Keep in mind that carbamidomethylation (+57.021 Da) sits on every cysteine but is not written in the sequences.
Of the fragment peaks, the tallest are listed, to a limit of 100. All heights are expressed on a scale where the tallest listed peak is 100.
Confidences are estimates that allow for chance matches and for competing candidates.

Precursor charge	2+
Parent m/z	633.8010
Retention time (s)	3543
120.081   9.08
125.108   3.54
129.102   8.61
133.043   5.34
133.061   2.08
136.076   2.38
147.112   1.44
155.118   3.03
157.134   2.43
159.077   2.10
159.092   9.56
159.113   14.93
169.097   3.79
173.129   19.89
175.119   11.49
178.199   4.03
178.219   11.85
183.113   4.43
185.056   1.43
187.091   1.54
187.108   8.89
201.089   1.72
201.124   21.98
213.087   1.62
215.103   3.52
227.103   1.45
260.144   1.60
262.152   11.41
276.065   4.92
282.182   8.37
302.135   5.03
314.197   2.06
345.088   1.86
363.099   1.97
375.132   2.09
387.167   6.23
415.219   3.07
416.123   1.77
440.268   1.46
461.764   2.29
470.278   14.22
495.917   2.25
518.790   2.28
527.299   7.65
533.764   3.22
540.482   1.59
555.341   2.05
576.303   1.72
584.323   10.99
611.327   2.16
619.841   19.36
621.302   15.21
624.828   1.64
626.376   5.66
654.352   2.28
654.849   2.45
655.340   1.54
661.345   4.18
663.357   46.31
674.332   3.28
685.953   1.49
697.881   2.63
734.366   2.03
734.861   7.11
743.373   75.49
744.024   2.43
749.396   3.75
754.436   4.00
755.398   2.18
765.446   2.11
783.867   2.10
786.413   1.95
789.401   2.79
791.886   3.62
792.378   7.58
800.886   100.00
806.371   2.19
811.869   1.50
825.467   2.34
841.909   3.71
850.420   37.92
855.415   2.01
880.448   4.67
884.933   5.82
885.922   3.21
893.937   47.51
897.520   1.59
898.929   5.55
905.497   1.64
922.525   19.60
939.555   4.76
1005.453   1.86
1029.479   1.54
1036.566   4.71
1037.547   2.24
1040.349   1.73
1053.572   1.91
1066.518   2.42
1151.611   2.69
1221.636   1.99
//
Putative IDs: {"AEWMKPFDSR": "fairly confident"}
Modified residues: none | Calculated monoisotopic mass: 1265.5863 Da | Error: +0.9 ppm | Matched intensity: 11% | Backbone bonds with an ion: 6 of 9 | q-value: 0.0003 | Precursor neutral mass: 1265.587 Da | Residues whose order the peaks leave open: A1-E2, P6-D8
What each peak is:
  175.119 y1
  262.152 y2
  621.302 y5
  749.396 y6
  880.448 y7
  1066.518 y8
  533.764 y8++
  201.089 b2
  387.167 b3
  1005.453 b8
  120.081 imm F
  159.092 imm W

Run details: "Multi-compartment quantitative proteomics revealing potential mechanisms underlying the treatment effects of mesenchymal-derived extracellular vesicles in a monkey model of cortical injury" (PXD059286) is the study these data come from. The sample originates from Macaca mulatta. The sample: material: depleted plasma; health: cortical injury of primary motor cortex; time: 14 days after injury (before second infusion). Proteins were proteolysed with trypsin. Fragment spectra were generated by HCD and measured on Orbitrap Fusion Lumos.